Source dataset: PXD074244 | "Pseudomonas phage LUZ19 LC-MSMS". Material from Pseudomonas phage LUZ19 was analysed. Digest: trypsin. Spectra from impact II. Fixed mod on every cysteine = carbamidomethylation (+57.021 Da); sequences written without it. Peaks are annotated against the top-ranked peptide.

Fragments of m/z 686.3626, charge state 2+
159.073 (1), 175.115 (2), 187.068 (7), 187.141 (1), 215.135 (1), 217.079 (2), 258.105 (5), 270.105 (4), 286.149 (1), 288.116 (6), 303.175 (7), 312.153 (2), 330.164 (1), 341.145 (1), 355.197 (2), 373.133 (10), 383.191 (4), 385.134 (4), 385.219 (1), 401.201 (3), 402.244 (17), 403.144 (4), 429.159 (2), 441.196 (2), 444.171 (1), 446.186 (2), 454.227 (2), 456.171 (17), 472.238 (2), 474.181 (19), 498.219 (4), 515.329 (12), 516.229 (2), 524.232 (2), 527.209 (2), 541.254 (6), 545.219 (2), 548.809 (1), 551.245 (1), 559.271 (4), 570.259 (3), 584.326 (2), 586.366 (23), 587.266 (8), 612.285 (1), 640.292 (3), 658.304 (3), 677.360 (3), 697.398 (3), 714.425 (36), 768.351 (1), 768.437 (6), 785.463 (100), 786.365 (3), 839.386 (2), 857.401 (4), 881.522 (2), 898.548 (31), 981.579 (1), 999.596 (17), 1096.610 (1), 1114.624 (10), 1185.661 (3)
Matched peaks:
y2 +QR 303.175
y3 +V 402.244
y4 +I 515.329
y5 +A 586.366
y6 +Q 714.425
y7 +A 785.463
y8 +I 898.548
y9 +T 999.596
y10 +D 1114.624
y11 +A 1185.661
b2 +AD 187.068
b3 +A 258.105
b4 +D 373.133
b5 +T 474.181
b6 +I 587.266
b7 +A 658.304
b8 +Q 786.365
b9 +A 857.401
y2-NH3 286.149
y3-NH3 385.219
y6-NH3 697.398
y7-NH3 768.437
y8-NH3 881.522
y9-H2O 981.579
y10-H2O 1096.610
y10-H2O^2 548.809
y11-H2O^2 584.326
b5-H2O 456.171
b7-H2O 640.292
b8-H2O 768.351
b9-H2O 839.386
a5 446.186
a6 559.271
parent-H2O^2 677.360
ADT-H2O internal 270.105
ADT internal 288.116
DTI-H2O internal 312.153
DTI internal 330.164
ADTI internal 401.201
DADT internal 403.144
ID: ADADTIAQAIVQR [0.99]
Error: -3.5 ppm
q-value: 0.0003
Protein: Internal virion protein (gp37, A9J7C5)
Residues: 795-807
Protein's organism: Pseudomonas phage
Residues the ladder does not order: A1-D2, Q12-R13